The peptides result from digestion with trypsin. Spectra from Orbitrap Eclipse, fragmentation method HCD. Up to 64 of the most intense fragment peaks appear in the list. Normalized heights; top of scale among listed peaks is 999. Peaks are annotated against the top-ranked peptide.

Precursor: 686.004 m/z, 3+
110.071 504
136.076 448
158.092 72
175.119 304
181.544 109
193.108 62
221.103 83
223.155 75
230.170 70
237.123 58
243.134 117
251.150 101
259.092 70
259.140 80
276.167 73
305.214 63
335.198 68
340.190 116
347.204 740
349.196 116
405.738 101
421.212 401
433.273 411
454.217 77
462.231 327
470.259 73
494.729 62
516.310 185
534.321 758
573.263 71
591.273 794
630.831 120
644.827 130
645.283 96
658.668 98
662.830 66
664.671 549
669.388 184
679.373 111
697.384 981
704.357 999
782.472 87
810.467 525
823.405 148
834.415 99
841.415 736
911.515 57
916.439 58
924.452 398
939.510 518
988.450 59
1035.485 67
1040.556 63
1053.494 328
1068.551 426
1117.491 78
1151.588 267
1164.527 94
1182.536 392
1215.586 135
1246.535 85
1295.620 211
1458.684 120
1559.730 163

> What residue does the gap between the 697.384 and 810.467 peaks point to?
The residue mass of leucine or isoleucine (L/I) is 113.084, which matches the gap of 113.083.

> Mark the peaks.
y1 (175.119); y2 (276.167); y3 (347.204); y4 (462.231); y5 (591.273); y6 (704.357); y7 (841.415); y7++ (421.212); y8 (988.450); y8++ (494.729); y9 (1117.491); y10 (1246.535); b1 (433.273); b2 (534.321); b3 (697.384); b4 (810.467); b5 (939.510); b6 (1068.551); b7 (1215.586); y1-NH3 (158.092); y2-NH3 (259.140); y5-H2O (573.263); y7-H2O (823.405); y8-CH4SO (924.452); y9-CH4SO (1053.494); y10-CH4SO (1182.536); y11-CH4SO (1295.620); y12-CH4SO (1458.684); y13-CH4SO (1559.730); b2-H2O (516.310); b3-H2O (679.373); b7-CH4SO (1151.588); a3 (669.388); a4 (782.472); a5 (911.515); a6 (1040.556); p-CH4SO+++ (664.671); internal HL-CO (223.155); internal LE (243.134); internal HL (251.150); internal EE (259.092); imm. H (110.071); imm. Y (136.076); tag ion (305.214)

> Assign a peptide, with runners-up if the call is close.
* [TMTpro]-QTYLEEM[Oxidation]HLEDATR | 99%

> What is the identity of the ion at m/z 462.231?
m/z 462.231 is y4: the last 4 residues (DATR), charge 1+.

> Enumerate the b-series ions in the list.
b1, b2, b3, b4, b5, b6 and b7.

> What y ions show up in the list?
y1, y2, y3, y4, y5, y6, y7, y8, y9 and y10.

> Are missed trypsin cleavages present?
Count: 0.